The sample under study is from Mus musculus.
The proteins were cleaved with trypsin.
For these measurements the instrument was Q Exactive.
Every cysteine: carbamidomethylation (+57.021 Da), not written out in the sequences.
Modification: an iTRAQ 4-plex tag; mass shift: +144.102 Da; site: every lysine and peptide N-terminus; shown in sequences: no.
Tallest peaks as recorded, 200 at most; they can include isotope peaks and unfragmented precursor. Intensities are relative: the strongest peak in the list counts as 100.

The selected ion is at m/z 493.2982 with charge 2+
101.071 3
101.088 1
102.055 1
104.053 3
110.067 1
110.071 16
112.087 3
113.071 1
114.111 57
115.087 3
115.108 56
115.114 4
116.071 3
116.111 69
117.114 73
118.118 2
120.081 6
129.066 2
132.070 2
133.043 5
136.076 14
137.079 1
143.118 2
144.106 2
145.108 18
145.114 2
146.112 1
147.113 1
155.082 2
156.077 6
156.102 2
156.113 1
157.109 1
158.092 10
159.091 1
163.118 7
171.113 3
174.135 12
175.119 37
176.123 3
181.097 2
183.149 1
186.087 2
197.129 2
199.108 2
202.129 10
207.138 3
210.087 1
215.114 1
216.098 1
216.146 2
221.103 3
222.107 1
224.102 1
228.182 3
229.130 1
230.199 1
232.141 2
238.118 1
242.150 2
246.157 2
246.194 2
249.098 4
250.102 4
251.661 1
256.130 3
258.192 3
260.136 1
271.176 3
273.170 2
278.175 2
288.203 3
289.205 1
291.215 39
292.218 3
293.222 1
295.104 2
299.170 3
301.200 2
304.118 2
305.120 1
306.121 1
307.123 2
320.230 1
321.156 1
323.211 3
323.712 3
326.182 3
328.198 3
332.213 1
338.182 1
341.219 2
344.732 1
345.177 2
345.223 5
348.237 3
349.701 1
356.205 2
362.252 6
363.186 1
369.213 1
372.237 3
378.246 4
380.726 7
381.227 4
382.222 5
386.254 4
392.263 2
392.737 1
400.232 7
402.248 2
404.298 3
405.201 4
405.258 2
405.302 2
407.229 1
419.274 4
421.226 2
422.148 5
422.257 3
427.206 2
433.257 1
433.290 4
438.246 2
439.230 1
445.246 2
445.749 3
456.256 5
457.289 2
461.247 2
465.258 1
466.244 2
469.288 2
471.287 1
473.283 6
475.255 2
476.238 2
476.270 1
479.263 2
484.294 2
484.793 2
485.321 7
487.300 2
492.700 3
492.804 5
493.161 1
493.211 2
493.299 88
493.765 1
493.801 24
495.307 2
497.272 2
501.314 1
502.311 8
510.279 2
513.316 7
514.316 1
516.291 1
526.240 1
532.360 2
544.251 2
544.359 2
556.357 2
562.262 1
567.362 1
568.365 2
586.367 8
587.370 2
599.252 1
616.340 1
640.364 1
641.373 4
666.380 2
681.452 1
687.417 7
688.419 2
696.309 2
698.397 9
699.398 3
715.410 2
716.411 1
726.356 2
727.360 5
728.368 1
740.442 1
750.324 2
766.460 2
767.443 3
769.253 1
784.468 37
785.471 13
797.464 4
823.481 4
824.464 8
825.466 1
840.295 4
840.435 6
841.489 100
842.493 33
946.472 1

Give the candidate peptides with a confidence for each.
GPTIQGLR
Estimated confidence: near certain

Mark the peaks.
y1 at 175.12; y2 at 288.20; y3 at 345.22; y4 at 473.28; y5 at 586.37; y6 at 687.42; y7 at 784.47; y7^2 at 392.74; b1 at 202.13; b3 at 400.23; b4 at 513.32; b5 at 641.37; b6 at 698.40; y1-H2O at 157.11; y1-NH3 at 158.09; y2-NH3 at 271.18; y3-NH3 at 328.20; y4-NH3 at 456.26; y7-H2O at 766.46; y7-NH3 at 767.44; b3-H2O at 382.22; b4-H2O at 495.31; a1 at 174.14; a3 at 372.24; a4 at 485.32; parent-H2O^2 at 484.29; parent^2 at 493.30; IQG internal at 299.17; PTIQG internal at 497.27; imm Q at 101.07; imm R-NH3 at 112.09; tag ion at 145.11; tag reporter at 114.11; tag reporter at 115.11; tag reporter at 115.11; tag reporter at 116.11; tag reporter at 117.11; tag reporter iso1 at 118.12; tag ion iso1 at 146.11; y1 iso1 at 176.12; parent-H2O^2 iso1 at 484.79; parent^2 iso1 at 493.80; b4 iso1 at 514.32; y5 iso1 at 587.37; y6 iso1 at 688.42; b6 iso1 at 699.40; y7 iso1 at 785.47

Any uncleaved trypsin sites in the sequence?
No, none.

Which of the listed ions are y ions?
y1, y2, y3, y4, y5, y6 and y7.

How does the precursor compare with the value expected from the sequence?
Against the calculated m/z of 493.2992, the error is -2.0 ppm.